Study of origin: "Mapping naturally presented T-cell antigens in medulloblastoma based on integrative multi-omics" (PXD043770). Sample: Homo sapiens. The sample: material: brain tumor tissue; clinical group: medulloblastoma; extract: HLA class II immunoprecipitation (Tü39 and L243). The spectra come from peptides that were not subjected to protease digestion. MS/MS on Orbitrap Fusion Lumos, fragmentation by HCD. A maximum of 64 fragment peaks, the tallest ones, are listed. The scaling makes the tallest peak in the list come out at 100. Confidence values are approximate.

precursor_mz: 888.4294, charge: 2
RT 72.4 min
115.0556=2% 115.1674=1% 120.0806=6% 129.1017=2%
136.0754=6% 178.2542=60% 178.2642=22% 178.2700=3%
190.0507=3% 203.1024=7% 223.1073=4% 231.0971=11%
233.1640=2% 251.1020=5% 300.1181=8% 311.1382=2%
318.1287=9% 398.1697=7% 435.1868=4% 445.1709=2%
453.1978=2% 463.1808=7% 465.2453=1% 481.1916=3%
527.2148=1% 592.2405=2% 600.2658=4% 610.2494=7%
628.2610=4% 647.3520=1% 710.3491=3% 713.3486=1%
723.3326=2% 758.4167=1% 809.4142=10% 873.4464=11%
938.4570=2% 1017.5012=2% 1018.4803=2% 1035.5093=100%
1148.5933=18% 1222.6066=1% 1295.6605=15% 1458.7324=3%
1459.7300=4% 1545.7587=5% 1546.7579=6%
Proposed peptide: TESYFIPEVRIYDSG
ID confidence: very high, 99%
Next best: -
Modified residues: none; Elemental formula: C81H118N18O27; Calculated monoisotopic mass: 1774.8414 Da; Precursor mass error: +1.6 ppm; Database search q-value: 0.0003; Observed mass: 1774.844 Da; Order taken from the database: T1-E2, I11-G15
Ion assignments: 710.3491: y6; 809.4142: y7; 938.4570: y8; 1035.5093: y9; 1148.5933: y10; 1295.6605: y11; 1458.7324: y12; 1545.7587: y13; 231.0971: b2; 318.1287: b3; 481.1916: b4; 628.2610: b5; 1222.6066: b10; 1017.5012: y9-H2O; 1018.4803: y9-NH3; 300.1181: b3-H2O; 463.1808: b4-H2O; 610.2494: b5-H2O; 723.3326: b6-H2O; 203.1024: a2; 453.1978: a4; 600.2658: a5; 223.1073: internal SY-CO; 251.1020: internal SY; 311.1382: internal YF; 398.1697: internal SYF; 527.2148: internal ESYF; 758.4167: internal PEVRIY; 120.0806: immonium F; 136.0754: immonium Y; 1459.7300: y12 isotope; 1546.7579: y13 isotope